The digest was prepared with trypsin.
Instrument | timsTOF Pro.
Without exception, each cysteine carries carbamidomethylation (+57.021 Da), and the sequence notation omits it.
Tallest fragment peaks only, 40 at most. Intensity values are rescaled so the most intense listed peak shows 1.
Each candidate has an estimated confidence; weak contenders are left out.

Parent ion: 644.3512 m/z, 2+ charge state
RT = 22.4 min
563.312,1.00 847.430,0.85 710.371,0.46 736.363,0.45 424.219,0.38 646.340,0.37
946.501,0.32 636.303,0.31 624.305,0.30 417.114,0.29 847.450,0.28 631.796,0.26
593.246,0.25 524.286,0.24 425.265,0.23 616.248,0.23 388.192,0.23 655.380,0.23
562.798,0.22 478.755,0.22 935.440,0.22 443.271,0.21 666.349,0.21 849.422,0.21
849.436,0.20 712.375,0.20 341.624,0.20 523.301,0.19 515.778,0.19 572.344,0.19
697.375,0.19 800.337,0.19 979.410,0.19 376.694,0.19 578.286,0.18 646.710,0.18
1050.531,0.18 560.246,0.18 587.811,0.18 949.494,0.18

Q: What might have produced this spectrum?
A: IEVVHFTSLSR [0.99]

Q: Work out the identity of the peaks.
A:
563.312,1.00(y5) 847.430,0.85(unassigned) 710.371,0.46(y6) 736.363,0.45(unassigned) 424.219,0.38(y7^2+) 646.340,0.37(unassigned)
946.501,0.32(y8) 636.303,0.31(unassigned) 624.305,0.30(unassigned) 417.114,0.29(unassigned) 847.450,0.28(y7) 631.796,0.26(unassigned)
593.246,0.25(unassigned) 524.286,0.24(unassigned) 425.265,0.23(unassigned) 616.248,0.23(unassigned) 388.192,0.23(unassigned) 655.380,0.23(unassigned)
562.798,0.22(unassigned) 478.755,0.22(unassigned) 935.440,0.22(unassigned) 443.271,0.21(unassigned) 666.349,0.21(unassigned) 849.422,0.21(unassigned)
849.436,0.20(unassigned) 712.375,0.20(unassigned) 341.624,0.20(unassigned) 523.301,0.19(y9^2+) 515.778,0.19(unassigned) 572.344,0.19(unassigned)
697.375,0.19(unassigned) 800.337,0.19(unassigned) 979.410,0.19(unassigned) 376.694,0.19(unassigned) 578.286,0.18(unassigned) 646.710,0.18(unassigned)
1050.531,0.18(unassigned) 560.246,0.18(unassigned) 587.811,0.18(y10^2+) 949.494,0.18(unassigned)

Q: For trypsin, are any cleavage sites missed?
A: No missed cleavages.

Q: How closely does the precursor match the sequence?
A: Compared with the calculated m/z (644.3564), the error amounts to -8.1 ppm.

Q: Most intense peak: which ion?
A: m/z 563.312 = y5; the last 5 residues (TSLSR), charge 1+.

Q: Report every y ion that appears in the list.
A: y5, y6, y7, y8, y9 and y10.